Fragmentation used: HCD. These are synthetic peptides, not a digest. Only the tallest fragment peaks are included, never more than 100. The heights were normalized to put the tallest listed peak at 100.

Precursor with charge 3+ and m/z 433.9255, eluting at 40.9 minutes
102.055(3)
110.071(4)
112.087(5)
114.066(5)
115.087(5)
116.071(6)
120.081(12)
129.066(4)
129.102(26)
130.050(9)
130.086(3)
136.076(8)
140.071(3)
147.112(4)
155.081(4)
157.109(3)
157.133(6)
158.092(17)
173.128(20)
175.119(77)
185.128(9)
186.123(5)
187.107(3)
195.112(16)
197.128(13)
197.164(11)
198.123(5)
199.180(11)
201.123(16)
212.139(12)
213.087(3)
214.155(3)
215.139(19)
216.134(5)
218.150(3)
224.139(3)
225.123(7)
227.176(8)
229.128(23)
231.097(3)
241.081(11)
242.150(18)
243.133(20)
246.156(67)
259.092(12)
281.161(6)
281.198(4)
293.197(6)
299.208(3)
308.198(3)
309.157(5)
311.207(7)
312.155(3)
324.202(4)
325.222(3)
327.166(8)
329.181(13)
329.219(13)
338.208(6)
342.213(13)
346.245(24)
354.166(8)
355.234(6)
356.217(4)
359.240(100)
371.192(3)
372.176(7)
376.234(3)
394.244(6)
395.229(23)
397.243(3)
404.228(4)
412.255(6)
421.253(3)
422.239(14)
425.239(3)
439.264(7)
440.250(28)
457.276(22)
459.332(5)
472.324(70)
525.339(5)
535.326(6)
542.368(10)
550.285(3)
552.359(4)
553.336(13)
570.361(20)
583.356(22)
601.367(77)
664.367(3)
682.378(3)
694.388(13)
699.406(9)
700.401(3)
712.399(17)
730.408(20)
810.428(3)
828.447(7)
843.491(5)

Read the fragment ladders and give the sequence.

Since the precursor at m/z 433.9255 has charge 3+, its neutral mass is 1298.755 Da.

The y series goes from the C-terminus, and its starting value is water plus a proton (19.018):
y1 175.119: +156.101 = R
y2 246.156: +71.037 = A
y3 359.240: +113.084 = L/I
y4 472.324: +113.084 = L/I
y5 601.367: +129.043 = E
y6 730.408: +129.041 = E
y7 843.491: +113.083 = L/I
What is left from the last y ion to MH+: 456.27 = an open gap

Reading the b ions from the N-terminus, with a proton (1.007) as the start:
b2 216.134: +215.127 = a gap, perhaps K + S
b3 329.219: +113.085 = L/I
b4 457.276: +128.057 = Q
b5 570.361: +113.085 = L/I
b6 699.406: +129.045 = E
b7 828.447: +129.041 = E

Sequence with mass gaps: [gap 215.127]LQLEELLAR. Mass does not tell L from I, so L stands for either.

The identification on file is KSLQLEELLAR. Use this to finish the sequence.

215.127 = KS (calculated 215.127)
Whole peptide: calculated 1298.756 Da, measured 1298.755.

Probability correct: 99%
Fragment ions: [(102.055, "immonium E"), (112.087, "immonium R-NH3"), (157.109, "y1-H2O"), (157.133, "int(LA-CO)"), (158.092, "y1-NH3"), (173.128, "int(SL-CO)"), (175.119, "y1"), (185.128, "int(LA)"), (198.123, "b2-H2O"), (199.180, "int(LL-CO)"), (201.123, "int(SL)"), (214.155, "int(LQ-CO)"), (215.139, "int(LE-CO)"), (216.134, "b2"), (225.123, "int(LE-H2O)"), (227.176, "int(LL)"), (229.128, "y2-NH3"), (231.097, "int(EE-CO)"), (241.081, "int(EE-H2O)"), (242.150, "int(LQ)"), (243.133, "int(LE)"), (246.156, "y2"), (259.092, "int(EE)"), (311.207, "b3-H2O"), (329.181, "int(SLQ)"), (329.219, "b3"), (338.208, "int(ELL-H2O)"), (342.213, "y3-NH3"), (354.166, "int(LEE-H2O)"), (355.234, "int(LQL)"), (356.217, "int(ELL)"), (359.240, "y3"), (371.192, "int(QLE)"), (372.176, "int(LEE)"), (439.264, "b4-H2O"), (440.250, "b4-NH3"), (457.276, "b4"), (472.324, "y4"), (542.368, "a5"), (553.336, "b5-NH3"), (570.361, "b5"), (583.356, "y5-H2O"), (601.367, "y5"), (682.378, "b6-NH3"), (699.406, "b6"), (712.399, "y6-H2O"), (730.408, "y6"), (810.428, "b7-H2O"), (828.447, "b7"), (843.491, "y7")]